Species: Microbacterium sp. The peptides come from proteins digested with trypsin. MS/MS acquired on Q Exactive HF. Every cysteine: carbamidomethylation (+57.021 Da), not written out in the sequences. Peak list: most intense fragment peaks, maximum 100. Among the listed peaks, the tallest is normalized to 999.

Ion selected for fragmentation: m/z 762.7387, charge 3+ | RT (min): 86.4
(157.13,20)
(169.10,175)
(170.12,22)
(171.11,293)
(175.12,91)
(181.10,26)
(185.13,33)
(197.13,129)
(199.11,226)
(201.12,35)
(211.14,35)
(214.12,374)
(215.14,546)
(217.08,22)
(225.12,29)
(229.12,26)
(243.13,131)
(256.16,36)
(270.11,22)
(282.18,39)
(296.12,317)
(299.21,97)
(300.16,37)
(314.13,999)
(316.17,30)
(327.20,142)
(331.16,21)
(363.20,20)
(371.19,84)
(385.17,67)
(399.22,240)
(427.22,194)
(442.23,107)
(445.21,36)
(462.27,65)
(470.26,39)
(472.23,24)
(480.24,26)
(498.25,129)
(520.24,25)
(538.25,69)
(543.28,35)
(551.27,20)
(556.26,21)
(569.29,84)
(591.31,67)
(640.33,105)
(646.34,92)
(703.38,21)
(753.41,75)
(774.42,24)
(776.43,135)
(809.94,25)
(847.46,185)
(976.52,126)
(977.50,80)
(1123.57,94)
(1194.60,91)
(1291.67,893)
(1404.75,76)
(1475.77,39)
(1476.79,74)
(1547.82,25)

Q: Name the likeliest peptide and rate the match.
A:
1) ELPTDIAAALPAFEAGKEVSTR (very strong, 99%)

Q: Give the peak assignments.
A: 175.12 -> y1 +R | 363.20 -> y3 +ST | 462.27 -> y4 +V | 591.31 -> y5 +E | 776.43 -> y7 +GK | 847.46 -> y8 +A | 1123.57 -> y10 +FE | 1194.60 -> y11 +A | 1291.67 -> y12 +P | 646.34 -> y12++ | 1404.75 -> y13 +L | 243.13 -> b2 +EL | 556.26 -> b5 +PTD | 480.24 -> y9-NH3++ | 225.12 -> b2-H2O | 538.25 -> b5-H2O | 215.14 -> a2 | 214.12 -> AAA internal | 256.16 -> IAA internal | 282.18 -> ALP internal | 296.12 -> PTD-H2O internal | 300.16 -> DIA internal | 314.13 -> PTD internal | 316.17 -> PAF internal | 327.20 -> IAAA internal | 371.19 -> DIAA internal | 427.22 -> LPTD internal | 445.21 -> PAFE internal | 498.25 -> PTDIA internal | 569.29 -> PTDIAA internal

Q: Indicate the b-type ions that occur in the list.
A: b2 and b5.

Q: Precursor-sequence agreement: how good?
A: With a calculated m/z of 762.7374, the error comes to +1.7 ppm.

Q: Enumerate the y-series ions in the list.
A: y1, y3, y4, y5, y7, y8, y10, y11, y12 and y13.